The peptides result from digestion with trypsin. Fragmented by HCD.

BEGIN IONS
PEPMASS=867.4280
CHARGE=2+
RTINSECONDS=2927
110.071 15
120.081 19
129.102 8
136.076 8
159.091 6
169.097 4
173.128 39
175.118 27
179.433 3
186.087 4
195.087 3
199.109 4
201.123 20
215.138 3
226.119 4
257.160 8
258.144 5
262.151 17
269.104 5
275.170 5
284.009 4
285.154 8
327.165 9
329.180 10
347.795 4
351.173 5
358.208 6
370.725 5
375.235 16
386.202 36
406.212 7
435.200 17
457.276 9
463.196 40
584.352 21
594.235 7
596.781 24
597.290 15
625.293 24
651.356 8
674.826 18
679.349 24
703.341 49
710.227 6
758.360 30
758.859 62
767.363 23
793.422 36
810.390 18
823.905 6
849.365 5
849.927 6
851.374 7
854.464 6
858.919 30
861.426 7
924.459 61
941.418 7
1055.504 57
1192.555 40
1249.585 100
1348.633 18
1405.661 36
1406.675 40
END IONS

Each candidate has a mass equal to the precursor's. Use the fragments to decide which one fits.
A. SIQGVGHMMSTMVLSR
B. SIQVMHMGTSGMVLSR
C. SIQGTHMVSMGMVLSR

SIQGVGHMMSTMVLSR, option A.

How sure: confident, 99%
Fragment annotation: 110.071 is immonium H; 173.128 is a2; 175.118 is y1; 186.087 is int. QG; 195.087 is int. GH; 201.123 is b2; 262.151 is y2; 269.104 is int. HM; 285.154 is int. QGV; 329.180 is b3; 351.173 is int. GVGH; 358.208 is y3-NH3; 375.235 is y3; 386.202 is b4; 457.276 is y4-NH3; 596.781 is y10^2; 625.293 is y11^2; 651.356 is a7; 674.826 is y12^2; 679.349 is b7; 703.341 is y13^2; 758.360 is y14-H2O^2; 758.859 is y14-NH3^2; 767.363 is y14^2; 793.422 is y7; 810.390 is b8; 823.905 is y15^2; 858.919 is precursor-NH3^2; 924.459 is y8; 941.418 is b9; 1055.504 is y9; 1192.555 is y10; 1249.585 is y11; 1348.633 is y12; 1405.661 is y13; 1406.675 is y13 M+1